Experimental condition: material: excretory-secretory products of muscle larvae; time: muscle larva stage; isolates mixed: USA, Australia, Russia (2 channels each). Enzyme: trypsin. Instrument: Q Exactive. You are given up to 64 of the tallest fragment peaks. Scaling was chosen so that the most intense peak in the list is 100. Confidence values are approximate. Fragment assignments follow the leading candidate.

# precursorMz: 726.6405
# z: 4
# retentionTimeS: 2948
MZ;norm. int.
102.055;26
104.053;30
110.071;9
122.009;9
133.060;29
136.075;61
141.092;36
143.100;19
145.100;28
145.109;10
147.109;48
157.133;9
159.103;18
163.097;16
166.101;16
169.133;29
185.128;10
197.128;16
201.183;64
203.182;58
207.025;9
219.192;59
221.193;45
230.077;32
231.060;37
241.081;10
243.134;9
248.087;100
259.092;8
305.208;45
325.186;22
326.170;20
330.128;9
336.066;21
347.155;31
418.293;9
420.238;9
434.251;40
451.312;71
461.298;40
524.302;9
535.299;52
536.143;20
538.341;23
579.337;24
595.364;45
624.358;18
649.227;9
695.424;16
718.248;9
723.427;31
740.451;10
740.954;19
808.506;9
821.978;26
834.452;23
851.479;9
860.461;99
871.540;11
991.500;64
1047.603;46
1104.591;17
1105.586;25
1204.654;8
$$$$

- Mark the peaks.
  451.31: y1 +K(+304.21)
538.34: y2 +S
595.36: y3 +G
723.43: y4 +Q
851.48: y5 +Q
1047.60: y7 +PV
524.30: y7++
740.45: y8++ +K(+304.21)
821.98: y9++ +Y
207.03: b2 +C(+45.99)G
336.07: b3 +E
536.14: b5 +EA
649.23: b6 +L
834.45: y5-NH3
122.01: a1
325.19: int. PVQ
330.13: int. EEA
102.06: imm E
136.08: imm Y
305.21: intact tag

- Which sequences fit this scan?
  C(+45.99)GEEALESLALVYK(+304.21)PVQQGSK(+304.21)
How sure: secure, 99%

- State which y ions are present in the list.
  y1, y2, y3, y4, y5, y7, y8 and y9.

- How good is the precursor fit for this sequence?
  Theoretical m/z 726.6421; mass error -2.2 ppm.

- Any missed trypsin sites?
  It has none.

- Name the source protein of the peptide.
  Peptidase S1 domain-containing protein (T4E_3930, A0A0V0YLJ7), residues 500 to 520; the same sequence is also encoded elsewhere (other genes: 10).